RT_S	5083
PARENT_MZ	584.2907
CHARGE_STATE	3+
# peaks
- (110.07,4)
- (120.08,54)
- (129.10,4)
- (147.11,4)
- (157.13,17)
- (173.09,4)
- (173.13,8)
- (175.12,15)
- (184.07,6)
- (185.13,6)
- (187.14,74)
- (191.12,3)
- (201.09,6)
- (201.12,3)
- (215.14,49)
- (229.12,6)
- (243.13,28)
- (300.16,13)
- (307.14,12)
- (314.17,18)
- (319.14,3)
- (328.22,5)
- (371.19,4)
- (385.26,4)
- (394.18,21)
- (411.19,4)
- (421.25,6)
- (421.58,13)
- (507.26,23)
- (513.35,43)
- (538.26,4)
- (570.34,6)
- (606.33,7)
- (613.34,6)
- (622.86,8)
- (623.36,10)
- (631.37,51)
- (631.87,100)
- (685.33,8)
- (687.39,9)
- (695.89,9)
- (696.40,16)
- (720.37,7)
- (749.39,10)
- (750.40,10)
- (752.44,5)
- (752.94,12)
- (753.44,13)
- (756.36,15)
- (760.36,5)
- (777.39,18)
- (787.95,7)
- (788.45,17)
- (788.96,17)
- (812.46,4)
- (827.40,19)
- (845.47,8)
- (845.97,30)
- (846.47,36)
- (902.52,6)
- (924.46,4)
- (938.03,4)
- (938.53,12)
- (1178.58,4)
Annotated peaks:
- Imm-F, 120.08
- y4+, 507.26
- y3+, 394.18
- b8+, 827.40
- y7+, 777.39
- a2+, 157.13
- b7+, 756.36
- y2+, 307.14
- b6+, 685.33
- y6+, 720.37
- y5+, 606.33
- b2+, 185.13
- y7-NH3+, 760.36
- y8+, 924.46
- y1-H2O+, 129.10
- y1+, 147.11
- b5+, 538.26
- Imm-H, 110.07
- internal FGN, 319.14
Match: ALHDTFAAFGNVLSC(cam)K
Reliability: confident
Lower-ranked matches: nothing close
PTMs: carbamidomethylation on C15
Monoisotopic mass: 1749.8508 Da
Precursor error: -0.3 ppm
Share of listed intensity explained: 24%
Backbone bonds with an ion: 12 of 15
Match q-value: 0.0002
Precursor neutral mass: 1749.850 Da
Residues whose order the peaks leave open: A1-L2, H3-T5

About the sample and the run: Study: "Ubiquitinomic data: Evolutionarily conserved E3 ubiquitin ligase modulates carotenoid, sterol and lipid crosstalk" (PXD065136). This sample is of Phaffia rhodozyma origin. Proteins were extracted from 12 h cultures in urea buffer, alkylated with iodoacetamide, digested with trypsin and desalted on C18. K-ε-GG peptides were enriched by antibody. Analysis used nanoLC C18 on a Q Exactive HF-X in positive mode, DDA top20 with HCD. Conditions of this sample: strain: CBS 6938; genotype: wild type; material: cells; time: 12 h culture; extract: K-ε-GG ubiquitin remnant peptide enrichment. enzyme=trypsin. Spectra were recorded on Q Exactive HF-X using HCD fragmentation.